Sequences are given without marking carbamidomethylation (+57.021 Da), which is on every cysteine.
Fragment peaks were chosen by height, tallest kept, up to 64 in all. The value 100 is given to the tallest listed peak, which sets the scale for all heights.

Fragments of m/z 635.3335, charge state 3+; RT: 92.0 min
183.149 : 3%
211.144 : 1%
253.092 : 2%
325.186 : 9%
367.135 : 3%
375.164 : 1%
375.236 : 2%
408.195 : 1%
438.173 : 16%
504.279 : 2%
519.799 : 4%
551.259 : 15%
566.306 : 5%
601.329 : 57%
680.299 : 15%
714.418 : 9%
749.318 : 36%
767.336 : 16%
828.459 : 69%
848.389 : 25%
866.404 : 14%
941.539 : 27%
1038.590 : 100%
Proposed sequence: DHNALESVPLNLPESLR 0.99
Chemical formula: C82H134N24O28 | Monoisotopic mass: 1902.9799 Da | Precursor mass error: -0.7 ppm | Share of listed intensity explained: 99% | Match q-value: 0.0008 | Species: Homo sapiens | Observed mass: 1902.979 Da
Interpreted peaks: 183.149: internal-PL-28; 211.144: internal-PL; 253.092: b2; 325.186: internal-PLN; 367.135: b3; 375.164: b7-18^2; 375.236: y3; 438.173: b4; 504.279: y4; 519.799: y9^2; 551.259: b5; 601.329: y5; 680.299: b6; 714.418: y6; 749.318: b7-18; 767.336: b7; 828.459: y7; 848.389: b8-18; 866.404: b8; 941.539: y8; 1038.590: y9

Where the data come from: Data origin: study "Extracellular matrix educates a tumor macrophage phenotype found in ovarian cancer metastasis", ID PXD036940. Species of origin: Homo sapiens. Conditions of this sample: clinical group: ovarian cancer metastasis; extract: ECM enrichment, urea solubilization, trypsin digest. Peptides were produced with trypsin as the protease. Recorded on Q Exactive.